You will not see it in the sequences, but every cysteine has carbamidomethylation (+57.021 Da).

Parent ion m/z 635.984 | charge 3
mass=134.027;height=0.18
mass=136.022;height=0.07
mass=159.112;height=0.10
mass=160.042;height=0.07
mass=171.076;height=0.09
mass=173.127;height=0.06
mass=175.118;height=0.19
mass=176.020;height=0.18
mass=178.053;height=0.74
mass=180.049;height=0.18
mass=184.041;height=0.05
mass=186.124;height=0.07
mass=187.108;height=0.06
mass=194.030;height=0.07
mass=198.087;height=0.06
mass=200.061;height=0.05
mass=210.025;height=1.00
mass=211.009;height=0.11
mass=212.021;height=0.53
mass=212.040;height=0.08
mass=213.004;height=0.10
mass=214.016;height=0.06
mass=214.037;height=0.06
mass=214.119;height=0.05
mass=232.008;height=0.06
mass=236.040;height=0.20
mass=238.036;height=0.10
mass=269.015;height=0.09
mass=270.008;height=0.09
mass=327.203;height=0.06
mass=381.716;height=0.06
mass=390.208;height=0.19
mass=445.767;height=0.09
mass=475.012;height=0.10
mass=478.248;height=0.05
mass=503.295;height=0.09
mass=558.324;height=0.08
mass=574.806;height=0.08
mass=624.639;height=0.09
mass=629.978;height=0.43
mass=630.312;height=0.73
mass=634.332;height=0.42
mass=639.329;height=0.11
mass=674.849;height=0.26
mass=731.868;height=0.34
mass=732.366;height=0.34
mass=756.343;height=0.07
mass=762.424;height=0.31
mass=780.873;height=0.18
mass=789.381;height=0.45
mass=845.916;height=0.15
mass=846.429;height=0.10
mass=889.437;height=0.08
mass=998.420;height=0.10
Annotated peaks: 175.118 = y1 +R | 390.208 = y3 +SQ | 503.295 = y4 +L | 634.332 = y5 +M | 762.424 = y6 +K | 381.716 = y6²⁺ | 445.767 = y7²⁺ +K | 574.806 = y9²⁺ +EE | 639.329 = y10²⁺ +E | 674.849 = y11²⁺ +A | 731.868 = y12²⁺ +N | 789.381 = y13²⁺ +D | 845.916 = y14²⁺ +L | 889.437 = y15²⁺ +S | 780.873 = y13-NH3²⁺ | 198.087 = b2-H2O | 629.978 = prec-H2O³⁺ | 630.312 = prec-H2O³⁺ M+1 | 732.366 = y12²⁺ M+1
Candidates:
  QSLDNAEEEKKMLSQR: 0.99
Modified residues: none
Molecular formula: C77H132N24O30S
Calculated monoisotopic mass: 1904.9262 Da
Share of listed intensity explained: 47%
Measured neutral mass: 1904.930 Da

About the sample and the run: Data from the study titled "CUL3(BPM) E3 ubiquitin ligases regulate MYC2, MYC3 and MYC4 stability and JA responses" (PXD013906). In terms of species, the sample is from Arabidopsis thaliana. Sample conditions: material: seedlings; genotype: 35S:GFP-BPM6 overexpression; extract: co-immunoprecipitation. The proteins underwent trypsin digestion. For these measurements the instrument was Q Exactive.